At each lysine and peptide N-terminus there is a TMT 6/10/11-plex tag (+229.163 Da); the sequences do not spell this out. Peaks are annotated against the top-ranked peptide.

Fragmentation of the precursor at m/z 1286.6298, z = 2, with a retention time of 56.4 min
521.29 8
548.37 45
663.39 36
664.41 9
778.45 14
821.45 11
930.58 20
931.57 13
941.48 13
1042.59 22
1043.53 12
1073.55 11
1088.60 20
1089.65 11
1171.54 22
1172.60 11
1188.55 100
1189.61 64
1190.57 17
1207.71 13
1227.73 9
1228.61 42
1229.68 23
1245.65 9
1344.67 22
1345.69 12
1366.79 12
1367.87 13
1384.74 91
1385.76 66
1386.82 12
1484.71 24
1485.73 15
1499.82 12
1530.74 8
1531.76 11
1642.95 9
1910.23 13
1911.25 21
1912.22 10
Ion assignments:
| m/z | ion |
|---|---|
| 1188.55 | b9 |
| 1384.74 | y10 |
| 1385.76 | y10 isotope |
| 1189.61 | b9 isotope |
| 548.37 | y3 |
| 1228.61 | y8 |
| 663.39 | y4 |
| 1229.68 | y8 isotope |
| 1042.59 | y7 |
| 1344.67 | b11 |
| 1171.54 | b9-NH3 |
| 778.45 | y5 |
| 941.48 | y6 |
| 1345.69 | b11 isotope |
| 1366.79 | y10-H2O |
| 1499.82 | y11 |
| 1043.53 | y7 isotope |
| 1073.55 | b8 |
| 1172.60 | b9-NH3 isotope |
| 664.41 | y4 isotope |
| 1245.65 | b10 |
| 521.29 | b2 |
| 1530.74 | b12 |
Best candidate: QYAND(-18.01)NGVDGVWTYDDATK
Chance of being right: 45%
Competing matches: QYANDNGVD(-18.01)GVWTYDDATK, probability 10%

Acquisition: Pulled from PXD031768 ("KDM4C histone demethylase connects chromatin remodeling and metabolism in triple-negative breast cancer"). Taxonomy: Homo sapiens. Peptides were generated by digestion with trypsin. MS2 spectra: CID, acquired on LTQ Orbitrap Velos. Low-resolution MS/MS; allow 0.5 m/z on fragment masses.